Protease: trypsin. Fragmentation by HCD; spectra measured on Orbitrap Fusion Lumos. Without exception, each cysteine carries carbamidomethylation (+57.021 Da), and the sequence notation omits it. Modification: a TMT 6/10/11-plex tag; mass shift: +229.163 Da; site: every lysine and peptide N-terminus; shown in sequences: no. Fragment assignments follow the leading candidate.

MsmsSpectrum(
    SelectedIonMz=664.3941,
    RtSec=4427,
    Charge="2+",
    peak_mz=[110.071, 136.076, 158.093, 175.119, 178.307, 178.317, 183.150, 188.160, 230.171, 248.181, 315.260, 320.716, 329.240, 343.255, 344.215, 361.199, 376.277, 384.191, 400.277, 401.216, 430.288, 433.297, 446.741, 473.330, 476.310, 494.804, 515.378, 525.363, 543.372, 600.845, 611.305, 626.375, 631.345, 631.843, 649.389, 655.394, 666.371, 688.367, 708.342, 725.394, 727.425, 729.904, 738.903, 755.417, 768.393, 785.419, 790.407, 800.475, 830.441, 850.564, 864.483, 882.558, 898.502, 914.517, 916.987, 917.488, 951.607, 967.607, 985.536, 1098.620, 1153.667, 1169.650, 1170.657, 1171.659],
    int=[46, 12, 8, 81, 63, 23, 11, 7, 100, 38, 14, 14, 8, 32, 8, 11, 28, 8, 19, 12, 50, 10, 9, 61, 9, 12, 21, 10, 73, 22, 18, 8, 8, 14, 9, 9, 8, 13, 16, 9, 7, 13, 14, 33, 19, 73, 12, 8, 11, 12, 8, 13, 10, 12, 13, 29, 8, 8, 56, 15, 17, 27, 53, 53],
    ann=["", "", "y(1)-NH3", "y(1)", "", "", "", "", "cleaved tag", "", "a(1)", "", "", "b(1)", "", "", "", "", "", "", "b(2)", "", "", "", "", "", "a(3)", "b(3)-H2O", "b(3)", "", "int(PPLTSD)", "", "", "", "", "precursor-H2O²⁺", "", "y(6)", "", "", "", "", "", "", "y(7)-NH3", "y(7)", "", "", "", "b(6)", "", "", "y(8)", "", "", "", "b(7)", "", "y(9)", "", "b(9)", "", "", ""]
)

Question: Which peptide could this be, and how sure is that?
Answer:
* LSLPPLTSDR, very high

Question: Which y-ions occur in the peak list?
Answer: y1, y6, y7, y8 and y9.

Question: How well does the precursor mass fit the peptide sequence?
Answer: The deviation from the calculated m/z of 664.3928 is +2.0 ppm.

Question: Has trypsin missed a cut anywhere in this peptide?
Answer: Zero missed sites.